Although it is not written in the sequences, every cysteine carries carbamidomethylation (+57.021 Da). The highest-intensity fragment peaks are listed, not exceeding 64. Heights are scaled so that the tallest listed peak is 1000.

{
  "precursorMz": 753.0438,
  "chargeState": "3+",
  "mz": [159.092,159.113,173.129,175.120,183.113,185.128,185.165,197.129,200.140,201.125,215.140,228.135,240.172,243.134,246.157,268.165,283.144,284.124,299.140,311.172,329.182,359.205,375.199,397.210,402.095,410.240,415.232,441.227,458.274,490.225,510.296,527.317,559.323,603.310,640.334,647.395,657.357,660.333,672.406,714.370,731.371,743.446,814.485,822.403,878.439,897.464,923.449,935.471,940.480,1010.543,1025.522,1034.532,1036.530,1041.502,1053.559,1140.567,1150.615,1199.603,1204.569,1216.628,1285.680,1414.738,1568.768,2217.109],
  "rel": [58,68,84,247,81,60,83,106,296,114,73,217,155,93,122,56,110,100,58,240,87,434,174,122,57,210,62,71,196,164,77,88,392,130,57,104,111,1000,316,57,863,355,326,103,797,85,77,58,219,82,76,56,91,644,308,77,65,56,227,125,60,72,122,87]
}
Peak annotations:
- 660.33: y6
- 731.37: y7
- 878.44: y8
- 1041.50: y9
- 1053.56: b10
- 175.12: y1
- 1204.57: y10
- 940.48: b9
- 375.20: y3
- 490.23: y4
- 603.31: y5
- 1216.63: b11
- 397.21: b8-H2O^2+
- 246.16: y2
- 657.36: b6
- 284.12: internal-EPG
- 243.13: internal-LE
- 1036.53: b10-NH3
- 329.18: b6^2+
- 923.45: b9-NH3
- 215.14: internal-LE-CO
- 159.11: a2
- 415.23: b4
- 640.33: b6-NH3
- 1199.60: b11-NH3
Top candidate: SVGK[Carbamyl]LEPGELYYFAGIDEAR (0.50) or [Carbamyl]-SVGKLEPGELYYFAGIDEAR (0.35)
Localization is not certain.
Observed mass: 2256.110 Da

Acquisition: The sample was prepared from Enterobacter cloacae. The sample: strain: ATCC 23355; material: cell lysate; extract: streptavidin enrichment of click-labelled proteins. Enzymatic digestion was performed using trypsin. Recorded on Q Exactive Plus. Fragment peaks have been charge-reduced to 1+ wherever their charge could be determined.